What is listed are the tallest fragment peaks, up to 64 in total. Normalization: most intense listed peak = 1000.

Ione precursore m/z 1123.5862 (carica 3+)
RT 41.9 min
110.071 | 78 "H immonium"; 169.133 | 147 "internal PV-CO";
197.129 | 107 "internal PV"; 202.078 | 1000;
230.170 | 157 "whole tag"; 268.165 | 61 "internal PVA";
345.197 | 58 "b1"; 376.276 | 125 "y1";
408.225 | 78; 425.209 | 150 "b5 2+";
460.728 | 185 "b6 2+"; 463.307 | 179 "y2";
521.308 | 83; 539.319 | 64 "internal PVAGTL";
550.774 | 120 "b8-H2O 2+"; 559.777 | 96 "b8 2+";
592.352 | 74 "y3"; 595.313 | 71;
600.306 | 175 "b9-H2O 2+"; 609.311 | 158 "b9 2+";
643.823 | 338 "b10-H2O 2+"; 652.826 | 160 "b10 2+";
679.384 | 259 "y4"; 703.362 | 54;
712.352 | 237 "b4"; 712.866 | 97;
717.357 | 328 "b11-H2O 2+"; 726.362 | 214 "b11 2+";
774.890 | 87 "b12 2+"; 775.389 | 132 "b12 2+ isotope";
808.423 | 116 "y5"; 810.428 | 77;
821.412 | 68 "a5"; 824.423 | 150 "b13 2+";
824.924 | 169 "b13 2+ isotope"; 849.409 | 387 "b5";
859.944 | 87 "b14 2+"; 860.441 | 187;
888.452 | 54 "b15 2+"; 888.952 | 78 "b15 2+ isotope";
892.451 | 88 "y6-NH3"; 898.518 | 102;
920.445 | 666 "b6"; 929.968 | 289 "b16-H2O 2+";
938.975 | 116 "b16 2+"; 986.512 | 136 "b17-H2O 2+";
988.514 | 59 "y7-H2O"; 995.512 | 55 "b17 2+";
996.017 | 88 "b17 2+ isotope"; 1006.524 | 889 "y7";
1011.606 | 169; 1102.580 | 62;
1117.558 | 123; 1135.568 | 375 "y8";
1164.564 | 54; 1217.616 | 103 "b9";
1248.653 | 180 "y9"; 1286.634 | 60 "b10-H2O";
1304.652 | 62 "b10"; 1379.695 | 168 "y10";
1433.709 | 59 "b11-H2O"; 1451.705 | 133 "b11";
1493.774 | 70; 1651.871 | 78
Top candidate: (+229.16)-DYGFHAPTVSFPVAGTLMIEPTESESK(+229.16)
Confidence in the match: good, 90%
Competing matches: none
Modified residues: a TMT 6/10/11-plex tag on the N-terminus and a TMT 6/10/11-plex tag on K27; Intensity explained: 78%; Bonds covered: 22 of 26; Neutral mass: 3367.737 Da

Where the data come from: Taxonomy: Chryseobacterium sp. P567. Sample details: strain: WX1; material: cells; time: 24 h; medium: doxycycline degradation medium. Digested with trypsin. Data were collected with HCD fragmentation on Orbitrap Exploris 480.